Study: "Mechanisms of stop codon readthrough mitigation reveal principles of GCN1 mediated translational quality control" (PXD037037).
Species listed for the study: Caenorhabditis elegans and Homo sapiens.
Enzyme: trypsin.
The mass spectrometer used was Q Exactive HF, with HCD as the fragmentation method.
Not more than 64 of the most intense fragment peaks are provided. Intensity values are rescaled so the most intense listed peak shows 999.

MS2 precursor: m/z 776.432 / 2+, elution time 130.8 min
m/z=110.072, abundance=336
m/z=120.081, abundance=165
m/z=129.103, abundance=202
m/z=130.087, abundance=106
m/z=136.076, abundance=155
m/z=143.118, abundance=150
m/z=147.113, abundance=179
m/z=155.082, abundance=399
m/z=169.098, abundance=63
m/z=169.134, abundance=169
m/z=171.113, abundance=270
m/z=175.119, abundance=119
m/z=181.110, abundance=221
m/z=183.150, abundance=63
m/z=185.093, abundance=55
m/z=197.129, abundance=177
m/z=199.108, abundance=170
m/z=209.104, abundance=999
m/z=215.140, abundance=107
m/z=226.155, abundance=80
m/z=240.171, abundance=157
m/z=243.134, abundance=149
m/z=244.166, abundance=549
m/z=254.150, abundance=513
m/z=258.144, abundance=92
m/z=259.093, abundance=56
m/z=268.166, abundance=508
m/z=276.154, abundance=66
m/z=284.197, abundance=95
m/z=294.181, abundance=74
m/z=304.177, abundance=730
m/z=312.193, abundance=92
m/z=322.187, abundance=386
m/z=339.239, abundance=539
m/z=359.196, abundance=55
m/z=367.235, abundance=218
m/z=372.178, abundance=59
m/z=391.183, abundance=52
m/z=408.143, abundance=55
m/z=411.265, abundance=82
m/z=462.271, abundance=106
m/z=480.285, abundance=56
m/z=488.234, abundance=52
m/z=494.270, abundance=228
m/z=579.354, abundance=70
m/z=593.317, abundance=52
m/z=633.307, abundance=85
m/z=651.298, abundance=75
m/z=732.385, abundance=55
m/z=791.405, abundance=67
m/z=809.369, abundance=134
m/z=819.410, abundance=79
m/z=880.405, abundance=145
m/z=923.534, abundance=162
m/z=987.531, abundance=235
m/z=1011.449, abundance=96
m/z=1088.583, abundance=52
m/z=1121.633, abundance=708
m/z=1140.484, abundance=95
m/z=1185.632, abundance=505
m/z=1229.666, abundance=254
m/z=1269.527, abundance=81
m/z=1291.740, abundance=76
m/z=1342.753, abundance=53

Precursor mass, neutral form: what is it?
1550.849 Da [(m/z − 1.00728) × 2].

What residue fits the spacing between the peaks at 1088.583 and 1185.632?
For a gap of 97.049, the match is proline (P), with residue mass 97.053.

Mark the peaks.
169.134 -> a2, 175.119 -> y1, 197.129 -> b2, 226.155 -> a3, 254.150 -> b3, 339.239 -> a4, 367.235 -> b4, 462.271 -> y8-CH4SO++, 494.270 -> y8++, 593.317 -> y10++, 791.405 -> y6, 923.534 -> y8-CH4SO, 987.531 -> y8, 1088.583 -> y9, 1121.633 -> y10-CH4SO, 1185.632 -> y10, 1291.740 -> y12-CH4SO

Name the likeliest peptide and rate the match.
1. VPGLPTPVENM[+15.9949]ILR (99%)

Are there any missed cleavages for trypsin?
Missed cleavages: none.

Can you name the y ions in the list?
y1, y6, y8, y9 and y10.